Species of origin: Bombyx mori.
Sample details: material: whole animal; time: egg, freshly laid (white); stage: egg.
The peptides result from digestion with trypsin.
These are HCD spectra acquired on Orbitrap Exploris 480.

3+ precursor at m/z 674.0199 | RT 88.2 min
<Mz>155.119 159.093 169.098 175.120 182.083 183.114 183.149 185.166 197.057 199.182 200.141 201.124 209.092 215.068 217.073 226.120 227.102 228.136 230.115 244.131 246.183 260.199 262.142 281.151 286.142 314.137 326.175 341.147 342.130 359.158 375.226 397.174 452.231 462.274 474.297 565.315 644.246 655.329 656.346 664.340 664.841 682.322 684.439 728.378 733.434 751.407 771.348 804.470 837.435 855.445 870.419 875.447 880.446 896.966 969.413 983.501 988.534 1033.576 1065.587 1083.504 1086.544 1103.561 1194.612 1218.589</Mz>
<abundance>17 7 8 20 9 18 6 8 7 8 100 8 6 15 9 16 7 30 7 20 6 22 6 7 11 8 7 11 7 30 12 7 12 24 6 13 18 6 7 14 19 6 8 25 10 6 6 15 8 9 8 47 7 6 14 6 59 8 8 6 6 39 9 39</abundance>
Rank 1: NILNADK[Carbamidomethyl]SNLENYVDIK
How sure: speculative, 30%
Other contenders: other [fair, 70%]
Neutral mass: 2019.038 Da
Peaks accounted for: y2 = 260.199; y3 = 375.226; y4 = 474.297; y6 = 751.407; y7 = 880.446; y10 = 1194.612; y15++ = 896.966; b2 = 228.136; a2 = 200.141